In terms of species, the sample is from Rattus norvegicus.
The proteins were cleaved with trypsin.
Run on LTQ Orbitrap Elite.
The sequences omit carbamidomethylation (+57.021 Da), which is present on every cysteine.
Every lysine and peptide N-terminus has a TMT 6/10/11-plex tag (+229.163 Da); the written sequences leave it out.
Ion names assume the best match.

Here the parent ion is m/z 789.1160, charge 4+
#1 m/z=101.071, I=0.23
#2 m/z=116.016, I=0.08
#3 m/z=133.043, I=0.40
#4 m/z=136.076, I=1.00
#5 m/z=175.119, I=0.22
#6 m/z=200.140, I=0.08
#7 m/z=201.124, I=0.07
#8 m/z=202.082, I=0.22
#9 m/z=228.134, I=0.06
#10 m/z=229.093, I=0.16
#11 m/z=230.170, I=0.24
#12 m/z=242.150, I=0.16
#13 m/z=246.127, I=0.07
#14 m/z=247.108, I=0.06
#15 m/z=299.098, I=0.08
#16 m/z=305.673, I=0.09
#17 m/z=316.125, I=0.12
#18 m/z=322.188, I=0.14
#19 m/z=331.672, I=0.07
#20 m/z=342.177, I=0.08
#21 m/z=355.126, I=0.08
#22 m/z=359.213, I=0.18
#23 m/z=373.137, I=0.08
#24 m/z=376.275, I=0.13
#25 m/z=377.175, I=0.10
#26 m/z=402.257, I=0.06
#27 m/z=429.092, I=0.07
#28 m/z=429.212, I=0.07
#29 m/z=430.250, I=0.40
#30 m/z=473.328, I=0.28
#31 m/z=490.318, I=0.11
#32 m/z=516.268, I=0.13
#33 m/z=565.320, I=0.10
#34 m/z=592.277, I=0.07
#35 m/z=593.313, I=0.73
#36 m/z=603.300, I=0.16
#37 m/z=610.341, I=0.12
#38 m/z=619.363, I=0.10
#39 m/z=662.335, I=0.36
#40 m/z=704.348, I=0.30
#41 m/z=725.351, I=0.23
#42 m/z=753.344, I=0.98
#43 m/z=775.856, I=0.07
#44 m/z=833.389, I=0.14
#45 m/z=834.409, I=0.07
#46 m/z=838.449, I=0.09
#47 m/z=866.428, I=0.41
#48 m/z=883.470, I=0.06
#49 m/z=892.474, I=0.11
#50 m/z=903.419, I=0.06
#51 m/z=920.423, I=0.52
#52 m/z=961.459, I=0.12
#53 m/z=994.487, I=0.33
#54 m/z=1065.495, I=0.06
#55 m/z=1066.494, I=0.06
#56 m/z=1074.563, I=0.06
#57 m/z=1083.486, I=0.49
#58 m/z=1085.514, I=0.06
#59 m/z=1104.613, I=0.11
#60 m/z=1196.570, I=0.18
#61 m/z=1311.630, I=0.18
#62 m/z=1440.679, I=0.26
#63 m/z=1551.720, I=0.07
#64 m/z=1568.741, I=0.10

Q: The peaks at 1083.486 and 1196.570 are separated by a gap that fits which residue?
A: Peak-to-peak difference 113.084; matches leucine or isoleucine (L/I), residue mass 113.084.

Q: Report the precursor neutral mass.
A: 3152.435 Da, from (m/z − 1.00728) × 4.

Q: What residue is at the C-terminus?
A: Arginine, i.e. R.

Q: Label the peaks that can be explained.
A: 175.119 (y1 +R) | 322.188 (y2 +F) | 516.268 (y4 +GH) | 603.300 (y5 +S) | 704.348 (y6 +T) | 833.389 (y7 +E) | 920.423 (y8 +S) | 1083.486 (y9 +Y) | 1196.570 (y10 +I) | 359.213 (b1 +E) | 430.250 (b2 +A) | 593.313 (b3 +Y) | 753.344 (b4 +C) | 866.428 (b5 +L) | 994.487 (b6 +Q) | 402.257 (a2) | 565.320 (a3) | 725.351 (a4) | 200.140 (int. NL-28) | 202.082 (int. SN) | 228.134 (int. NL) | 229.093 (int. NN) | 242.150 (int. LQ) | 316.125 (int. SNN) | 342.177 (int. NNL) | 355.126 (int. QED-18) | 373.137 (int. QED) | 429.212 (int. SNNL) | 101.071 (imm. Q) | 133.043 (imm. C(cam)) | 136.076 (imm. Y) | 230.170 (whole tag)

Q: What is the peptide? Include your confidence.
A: EAYCLQYSNNLQEDIYSETSGHFR
Chance of being right: 99%

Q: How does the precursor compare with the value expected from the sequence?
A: We calculate m/z 789.1160, so the error is 0.0 ppm.

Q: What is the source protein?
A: Annexin A10 (Anxa10, A0ABK0L9T9), residues 134 to 157; it is shared, with other genes numbering 1.

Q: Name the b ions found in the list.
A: b1, b2, b3, b4, b5 and b6.